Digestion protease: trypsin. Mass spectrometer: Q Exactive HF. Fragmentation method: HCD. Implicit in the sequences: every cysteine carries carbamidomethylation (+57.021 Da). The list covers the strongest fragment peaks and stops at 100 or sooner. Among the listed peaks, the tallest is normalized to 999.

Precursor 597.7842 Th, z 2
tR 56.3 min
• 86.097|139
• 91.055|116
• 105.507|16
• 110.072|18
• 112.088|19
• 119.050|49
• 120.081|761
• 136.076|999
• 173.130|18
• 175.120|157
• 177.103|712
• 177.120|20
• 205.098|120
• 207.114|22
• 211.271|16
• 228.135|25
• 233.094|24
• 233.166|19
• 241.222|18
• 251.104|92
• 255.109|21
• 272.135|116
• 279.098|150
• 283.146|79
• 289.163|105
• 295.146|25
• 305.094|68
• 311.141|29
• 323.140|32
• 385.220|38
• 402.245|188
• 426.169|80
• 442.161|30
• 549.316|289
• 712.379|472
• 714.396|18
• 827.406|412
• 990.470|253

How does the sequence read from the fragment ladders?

A precursor at m/z 597.7842 with charge 2+ means a neutral mass of 1193.554 Da.

Start at 19.018 (water plus a proton) and follow the y series from the C-terminus:
y1 175.120: +156.102 = R
y2 289.163: +114.043 = N
y3 402.245: +113.082 = L/I
y4 549.316: +147.071 = F
y5 712.379: +163.063 = Y
y6 827.406: +115.027 = D
y7 990.470: +163.064 = Y
What is left from the last y ion to MH+: 204.09 = a gap that may be F + G (this step gives no order)

Reading, N- to C-terminus: [204.09]YDYFLNR (unresolved stretches are given as masses). Any L could be I.

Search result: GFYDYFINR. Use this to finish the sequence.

204.09 = GF (calculated 204.090)
The whole peptide comes to 1193.551 Da, against 1193.554 measured.

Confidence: 99%
Peak assignments: imm. L/I = 86.097, imm. R-NH3 = 112.088, imm. F = 120.081, imm. Y = 136.076, y1 = 175.120, a2 = 177.103, b2 = 205.098, internal IN = 228.135, internal YD-CO = 251.104, y2-NH3 = 272.135, internal YD = 279.098, internal FY-CO = 283.146, y2 = 289.163, internal FY = 311.141, y3-NH3 = 385.220, y3 = 402.245, internal FYD = 426.169, internal YDY = 442.161, y4 = 549.316, y5 = 712.379, y6 = 827.406, y7 = 990.470